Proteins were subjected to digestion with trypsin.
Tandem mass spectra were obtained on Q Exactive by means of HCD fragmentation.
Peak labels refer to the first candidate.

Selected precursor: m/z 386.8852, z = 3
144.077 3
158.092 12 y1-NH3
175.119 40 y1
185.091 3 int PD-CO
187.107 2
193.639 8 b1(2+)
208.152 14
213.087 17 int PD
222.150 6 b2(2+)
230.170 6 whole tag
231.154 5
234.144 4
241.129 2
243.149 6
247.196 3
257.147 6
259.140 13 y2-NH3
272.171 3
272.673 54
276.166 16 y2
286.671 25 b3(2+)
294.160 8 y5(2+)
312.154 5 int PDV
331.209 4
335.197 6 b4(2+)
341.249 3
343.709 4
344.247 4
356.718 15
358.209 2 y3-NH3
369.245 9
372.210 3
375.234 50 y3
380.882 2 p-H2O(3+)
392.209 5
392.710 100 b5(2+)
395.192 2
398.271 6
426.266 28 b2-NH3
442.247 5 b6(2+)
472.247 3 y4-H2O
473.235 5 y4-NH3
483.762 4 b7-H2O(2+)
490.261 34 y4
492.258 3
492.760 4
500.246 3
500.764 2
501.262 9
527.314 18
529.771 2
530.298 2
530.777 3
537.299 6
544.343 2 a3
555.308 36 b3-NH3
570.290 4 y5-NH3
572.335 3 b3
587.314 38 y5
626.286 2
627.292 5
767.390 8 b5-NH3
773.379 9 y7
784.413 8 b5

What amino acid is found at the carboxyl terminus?
Arginine (R)

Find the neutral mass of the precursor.
The neutral mass is 1157.634 Da, from (m/z − 1.00728) × 3.

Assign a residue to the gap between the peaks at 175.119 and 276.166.
A gap of 101.047 fits threonine (T), residue mass 101.048.

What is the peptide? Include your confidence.
(+229.16)-RGEPDVTR
Match probability: 99%

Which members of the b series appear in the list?
b1, b2, b3, b4, b5 and b6.